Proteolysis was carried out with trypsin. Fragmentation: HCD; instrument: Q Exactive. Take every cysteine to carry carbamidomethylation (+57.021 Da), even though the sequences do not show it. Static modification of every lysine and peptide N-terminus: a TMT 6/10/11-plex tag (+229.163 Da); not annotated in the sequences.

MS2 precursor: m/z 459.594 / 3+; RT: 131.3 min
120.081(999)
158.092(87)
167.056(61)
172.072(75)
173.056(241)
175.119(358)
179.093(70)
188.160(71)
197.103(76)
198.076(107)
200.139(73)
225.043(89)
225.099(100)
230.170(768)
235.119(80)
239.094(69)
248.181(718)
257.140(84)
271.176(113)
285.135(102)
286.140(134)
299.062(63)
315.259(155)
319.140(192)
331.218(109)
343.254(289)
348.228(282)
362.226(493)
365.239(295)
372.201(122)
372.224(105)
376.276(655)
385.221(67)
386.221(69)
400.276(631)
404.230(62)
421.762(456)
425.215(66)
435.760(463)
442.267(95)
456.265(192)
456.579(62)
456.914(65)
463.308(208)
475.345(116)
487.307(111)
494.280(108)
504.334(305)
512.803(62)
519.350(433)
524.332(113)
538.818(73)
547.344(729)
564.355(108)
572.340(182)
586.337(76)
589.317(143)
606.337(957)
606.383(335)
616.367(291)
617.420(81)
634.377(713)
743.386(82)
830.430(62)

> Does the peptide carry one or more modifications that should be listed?
No reportable modification.

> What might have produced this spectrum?
LGFSHFGNIR (99%)

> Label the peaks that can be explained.
- 175.119: y1
- 606.337: y5
- 372.201: y6²⁺
- 830.430: y7
- 343.254: b1
- 400.276: b2
- 547.344: b3
- 634.377: b4
- 386.221: b5²⁺
- 158.092: y1-NH3
- 271.176: y2-NH3
- 385.221: y3-NH3
- 616.367: b4-H2O
- 315.259: a1
- 519.350: a3
- 606.383: a4
- 172.072: int. GN
- 197.103: int. SH-CO
- 225.099: int. SH
- 257.140: int. HF-CO
- 285.135: int. HF
- 319.140: int. FGN
- 120.081: immonium F
- 230.170: cleaved tag

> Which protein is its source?
Liprin-beta-2 (PPFIBP2, Q8ND30), residues 816 to 825.